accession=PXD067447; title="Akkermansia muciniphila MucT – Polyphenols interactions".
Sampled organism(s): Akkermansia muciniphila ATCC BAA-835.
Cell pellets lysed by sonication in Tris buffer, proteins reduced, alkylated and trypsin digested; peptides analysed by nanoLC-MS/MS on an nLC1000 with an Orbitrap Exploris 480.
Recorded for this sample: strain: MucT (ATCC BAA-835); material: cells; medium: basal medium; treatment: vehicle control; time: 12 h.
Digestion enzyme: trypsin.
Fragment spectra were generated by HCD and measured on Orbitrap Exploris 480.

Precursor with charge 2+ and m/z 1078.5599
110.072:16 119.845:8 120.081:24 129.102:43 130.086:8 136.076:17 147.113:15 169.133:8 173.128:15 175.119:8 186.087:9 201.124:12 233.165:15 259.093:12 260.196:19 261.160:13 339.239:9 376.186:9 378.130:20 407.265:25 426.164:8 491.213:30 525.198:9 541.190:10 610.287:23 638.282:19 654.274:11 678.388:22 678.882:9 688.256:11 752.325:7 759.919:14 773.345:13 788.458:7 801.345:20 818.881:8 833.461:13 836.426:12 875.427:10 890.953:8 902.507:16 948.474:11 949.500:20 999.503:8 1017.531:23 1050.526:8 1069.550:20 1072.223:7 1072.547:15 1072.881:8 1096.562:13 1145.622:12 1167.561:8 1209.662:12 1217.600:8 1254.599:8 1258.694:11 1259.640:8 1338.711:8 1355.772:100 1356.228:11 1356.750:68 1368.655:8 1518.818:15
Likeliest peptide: LFDDFYPLKDNGPNIFIK (0.99)
Formula: C104H150N22O28 | Calculated monoisotopic mass: 2155.0990 Da | Intensity explained: 66% | Bonds covered: 14 of 17 | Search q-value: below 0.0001 | Neutral mass: 2155.105 Da
Assigned peaks: Imm-F (120.081); y1-H2O (129.102); y1-NH3 (130.086); Imm-Y (136.076); y1 (147.113); a2 (233.165); y2 (260.196); b2 (261.160); PLK internal (339.239); b3 (376.186); FDD internal (378.130); y3 (407.265); DFY internal (426.164); b4 (491.213); FDDF internal (525.198); DDFY internal (541.190); a5 (610.287); b5 (638.282); y12++ (678.388); y13++ (759.919); a6 (773.345); y7 (788.458); b6 (801.345); b14++ (818.881); y14++ (833.461); b15++ (875.427); y15++ (890.953); y8 (902.507); y16++ (948.474); y9 (1017.531); precursor-H2O++ (1069.550); y10 (1145.622); b10 (1254.599); y11 (1258.694); y12 (1355.772); b11 (1368.655); y13 (1518.818)